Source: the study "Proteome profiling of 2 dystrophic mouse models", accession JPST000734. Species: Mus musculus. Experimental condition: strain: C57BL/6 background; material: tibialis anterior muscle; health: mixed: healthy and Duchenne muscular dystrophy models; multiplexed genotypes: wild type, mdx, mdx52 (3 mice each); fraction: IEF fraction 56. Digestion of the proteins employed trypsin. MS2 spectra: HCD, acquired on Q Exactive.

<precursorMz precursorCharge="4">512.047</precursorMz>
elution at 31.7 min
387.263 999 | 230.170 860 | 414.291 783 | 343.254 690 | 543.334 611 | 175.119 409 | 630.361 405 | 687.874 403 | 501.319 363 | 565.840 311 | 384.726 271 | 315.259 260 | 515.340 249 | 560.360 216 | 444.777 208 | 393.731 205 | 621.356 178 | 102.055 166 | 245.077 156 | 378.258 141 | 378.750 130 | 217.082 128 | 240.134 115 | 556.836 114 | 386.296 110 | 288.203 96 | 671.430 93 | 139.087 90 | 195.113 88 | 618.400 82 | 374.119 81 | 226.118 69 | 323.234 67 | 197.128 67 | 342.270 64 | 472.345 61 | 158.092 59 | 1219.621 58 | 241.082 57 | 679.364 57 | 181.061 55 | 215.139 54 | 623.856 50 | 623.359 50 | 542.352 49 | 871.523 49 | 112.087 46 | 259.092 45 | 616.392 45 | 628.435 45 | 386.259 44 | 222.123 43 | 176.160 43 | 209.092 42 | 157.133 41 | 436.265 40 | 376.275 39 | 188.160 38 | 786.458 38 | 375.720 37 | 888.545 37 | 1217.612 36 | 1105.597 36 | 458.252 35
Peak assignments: 175.119 y1, 323.234 y3++, 387.263 y4++, 888.545 y5, 444.777 y5++, 501.319 y6++, 565.840 y7++, 630.361 y8++, 687.874 y9++, 671.430 b4, 786.458 b5, 393.731 b5++, 458.252 b6++, 158.092 y1-NH3, 628.435 y3-NH3, 378.750 y4-NH3++, 871.523 y5-NH3, 436.265 y5-NH3++, 556.836 y7-H2O++, 621.356 y8-H2O++, 679.364 y9-NH3++, 384.726 b5-H2O++, 157.133 a2, 217.082 DE-CO internal, 241.082 EE-H2O internal, 245.077 DE internal, 259.092 EE internal, 374.119 DEE internal, 102.055 E immonium, 112.087 R-NH3 immonium, 230.170 whole tag
Likeliest peptide: IAEK(+229.16)DEEIDQLK(+229.16)R
Confidence in the match: confident, 98%
Modifications: a TMT 6/10/11-plex tag on K4 and a TMT 6/10/11-plex tag on K12; Molecular formula: C83[13C]8H155N21[15N]2O29; Cleavages seen: 8 of 12; Observed mass: 2044.159 Da